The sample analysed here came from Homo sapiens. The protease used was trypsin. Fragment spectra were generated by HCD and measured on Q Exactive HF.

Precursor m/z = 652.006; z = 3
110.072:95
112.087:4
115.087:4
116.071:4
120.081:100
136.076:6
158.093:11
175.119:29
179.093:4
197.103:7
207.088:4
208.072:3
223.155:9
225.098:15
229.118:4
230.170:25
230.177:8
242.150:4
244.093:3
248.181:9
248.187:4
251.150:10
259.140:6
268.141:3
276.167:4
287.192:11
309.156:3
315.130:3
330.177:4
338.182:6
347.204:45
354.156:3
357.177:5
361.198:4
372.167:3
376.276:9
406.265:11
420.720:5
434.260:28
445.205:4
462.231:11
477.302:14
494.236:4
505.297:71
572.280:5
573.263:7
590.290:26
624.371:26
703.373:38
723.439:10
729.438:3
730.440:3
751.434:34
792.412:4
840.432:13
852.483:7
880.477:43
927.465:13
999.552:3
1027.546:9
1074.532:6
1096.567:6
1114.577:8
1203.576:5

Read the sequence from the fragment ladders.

Neutral precursor mass: 1952.996 Da, from m/z 652.006 at charge 3+.

y fragments, read from the C-terminus, starting with one water and one proton (19.018):
y1 175.119: +156.101 = R
y2 276.167: +101.048 = T
y3 347.204: +71.037 = A
y4 462.231: +115.027 = D
y5 590.290: +128.059 = Q
y6 703.373: +113.083 = L/I
y7 840.432: +137.059 = H
y8 927.465: +87.033 = S
y9 1074.532: +147.067 = F
y10 1203.576: +129.044 = E
How far from the last y ion to MH+? 750.43 = an unresolved gap

b-ion ladder, read starting at the N-terminus, from a single proton (1.007):
b1 287.192: +286.185 = G with the terminal +229.16
b2 434.260: +147.068 = F
b3 505.297: +71.037 = A
b5 751.434: +246.137 = a gap that could be F + V
b6 880.477: +129.043 = E
b7 1027.546: +147.069 = F
b8 1114.577: +87.031 = S

From these steps alone: (tmt)-GFA<gap 246.137>EFSHLQDATR. Each L may be isoleucine.

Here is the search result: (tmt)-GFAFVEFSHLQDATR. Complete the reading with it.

246.137 Da is FV, whose residues add up to 246.137.
The peptide's calculated mass is 1952.995 Da.

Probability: 0.99
Identified fragments:
110.072,imm(H)
112.087,imm(R-NH3)
120.081,imm(F)
158.093,y1-NH3
175.119,y1
197.103,int. SH-CO
207.088,int. SH-H2O
223.155,int. HL-CO
225.098,int. SH
229.118,int. VE
230.170,whole tag
242.150,int. LQ
244.093,int. QD
251.150,int. HL
259.140,y2-NH3
276.167,y2
287.192,b1
315.130,int. QDA
330.177,y3-NH3
338.182,int. SHL
347.204,y3
354.156,int. FSH-H2O
357.177,int. LQD
372.167,int. FSH
406.265,a2
420.720,y7 2+
434.260,b2
445.205,y4-NH3
462.231,y4
477.302,a3
494.236,int. HLQD
505.297,b3
572.280,y5-H2O
573.263,y5-NH3
590.290,y5
703.373,y6
723.439,a5
751.434,b5
840.432,y7
852.483,a6
880.477,b6
927.465,y8
999.552,a7
1027.546,b7
1074.532,y9
1096.567,b8-H2O
1114.577,b8
1203.576,y10